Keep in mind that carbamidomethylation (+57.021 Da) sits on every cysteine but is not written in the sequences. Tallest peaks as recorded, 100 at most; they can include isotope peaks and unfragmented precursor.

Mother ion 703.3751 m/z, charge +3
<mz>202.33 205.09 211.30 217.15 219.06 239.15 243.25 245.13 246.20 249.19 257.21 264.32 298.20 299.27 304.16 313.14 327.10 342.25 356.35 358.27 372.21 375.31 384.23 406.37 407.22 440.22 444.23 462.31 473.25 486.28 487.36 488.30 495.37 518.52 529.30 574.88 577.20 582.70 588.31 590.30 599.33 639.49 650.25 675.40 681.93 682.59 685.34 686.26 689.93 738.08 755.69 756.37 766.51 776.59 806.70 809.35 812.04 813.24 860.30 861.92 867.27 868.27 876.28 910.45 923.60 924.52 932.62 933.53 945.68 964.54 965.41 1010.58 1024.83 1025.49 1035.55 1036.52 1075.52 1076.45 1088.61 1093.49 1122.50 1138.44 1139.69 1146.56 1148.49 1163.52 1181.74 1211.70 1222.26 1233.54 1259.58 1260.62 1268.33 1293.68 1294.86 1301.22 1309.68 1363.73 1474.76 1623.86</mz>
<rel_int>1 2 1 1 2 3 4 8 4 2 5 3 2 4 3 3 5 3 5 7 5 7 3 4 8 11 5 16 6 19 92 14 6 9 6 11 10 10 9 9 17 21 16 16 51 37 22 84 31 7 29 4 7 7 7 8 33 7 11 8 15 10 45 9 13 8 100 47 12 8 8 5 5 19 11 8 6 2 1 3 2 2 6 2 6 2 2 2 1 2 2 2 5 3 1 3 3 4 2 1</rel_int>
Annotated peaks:
m/z 809.35: y6
m/z 910.45: y7 +T
m/z 1025.49: y8 +D
m/z 577.20: y9^2 +K
m/z 755.69: y12^2 +LQD
m/z 812.04: y13^2 +L
m/z 876.28: y14^2 +Q
m/z 932.62: y15^2 +L
m/z 245.13: b2 +(+26.02)-AM(+15.99)
m/z 358.27: b3 +L
m/z 486.28: b4 +Q
m/z 599.33: b5 +L
m/z 650.25: b11^2
m/z 243.25: y2-NH3
m/z 356.35: y3-NH3
m/z 689.93: y11-H2O^2
m/z 923.60: y15-H2O^2
Shortlist: {"(+26.02)-AM(+15.99)LQLLQDKDTYSWLLK": "high"}
Modifications: an acetaldehyde adduct on the N-terminus and oxidation on M2; Calculated mass: 2107.1024 Da; Error: +0.5 ppm; Bonds covered: 8 of 16; Protein: Interferon-induced GTP-binding protein Mx1 (MX1, P20591); Location: 615-631; Measured neutral mass: 2107.103 Da

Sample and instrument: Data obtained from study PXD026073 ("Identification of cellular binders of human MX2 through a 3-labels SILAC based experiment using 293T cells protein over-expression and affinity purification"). The material is from Homo sapiens. The study searches for cellular proteins that bind the interferon-induced antiviral protein MX2 in human 293T cells. Tagged MX2, MX1, the MX2 R11-13A mutant, GFP or GFP fused to the MX2 amino-terminal domain, or empty vector were over-expressed in cells labelled by 3-plex SILAC, affinity purified, pooled and compared by binding protein ratios. SILAC-labelled 293T cells transfected with tagged constructs; streptavidin affinity purification; pooled samples on SDS-PAGE, in-gel trypsin digestion; nanoLC C18 reversed phase, Orbitrap Velos Pro, data-dependent Top20 CID. Sample conditions: strain: 293T; material: cell lysate; extract: streptavidin affinity purification. The protease used was trypsin. Analysis was carried out on LTQ Orbitrap Velos. MS2 resolution: low (0.5 m/z tolerance).